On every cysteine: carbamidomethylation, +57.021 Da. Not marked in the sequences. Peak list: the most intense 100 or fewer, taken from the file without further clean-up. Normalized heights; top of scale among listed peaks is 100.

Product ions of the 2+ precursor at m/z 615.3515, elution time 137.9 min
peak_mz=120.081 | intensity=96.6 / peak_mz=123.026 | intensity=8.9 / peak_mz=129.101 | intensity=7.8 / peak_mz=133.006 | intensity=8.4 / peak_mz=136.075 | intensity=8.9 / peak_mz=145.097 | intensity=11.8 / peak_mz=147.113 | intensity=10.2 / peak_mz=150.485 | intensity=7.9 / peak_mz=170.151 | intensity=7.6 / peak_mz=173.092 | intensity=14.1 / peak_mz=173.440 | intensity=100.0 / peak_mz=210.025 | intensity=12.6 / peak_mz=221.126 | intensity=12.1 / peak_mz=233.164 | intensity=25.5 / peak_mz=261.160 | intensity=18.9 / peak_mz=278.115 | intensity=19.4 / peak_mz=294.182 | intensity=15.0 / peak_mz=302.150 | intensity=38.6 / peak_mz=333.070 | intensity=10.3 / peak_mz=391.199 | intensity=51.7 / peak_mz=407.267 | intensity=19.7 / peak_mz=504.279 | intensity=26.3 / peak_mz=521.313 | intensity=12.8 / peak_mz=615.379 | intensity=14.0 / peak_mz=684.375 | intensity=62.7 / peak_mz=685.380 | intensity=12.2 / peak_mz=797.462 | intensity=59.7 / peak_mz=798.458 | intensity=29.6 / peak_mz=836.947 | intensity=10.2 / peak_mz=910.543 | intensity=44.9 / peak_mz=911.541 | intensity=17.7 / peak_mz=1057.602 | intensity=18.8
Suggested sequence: ATFLIYNLFK (firm)
PTMs: none
Monoisotopic mass: 1228.6856 Da
Precursor error: +2.3 ppm
Neutral mass: 1228.688 Da
Stretches of unproven order: A1-T2
What each peak is:
m/z 120.081: F immonium
m/z 684.375: y5
m/z 797.462: y6
m/z 391.199: IYN internal
m/z 910.543: y7
m/z 302.150: b3-H2O
m/z 504.279: y4-NH3
m/z 233.164: FL-CO internal
m/z 407.267: y3
m/z 278.115: YN internal
m/z 261.160: FL internal
m/z 911.541: y7 M+1
m/z 294.182: y2
m/z 173.092: b2
m/z 521.313: y4
m/z 685.380: y5 M+1
m/z 145.097: a2
m/z 147.113: y1
m/z 136.075: Y immonium
m/z 129.101: y1-H2O

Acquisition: The sample analysed here came from Mus musculus. Conditions of this sample: material: testis lysate; treatment: SLX/SLXL1 antibody immunoprecipitation. Enzyme used for proteolysis: trypsin. Fragmentation used: HCD.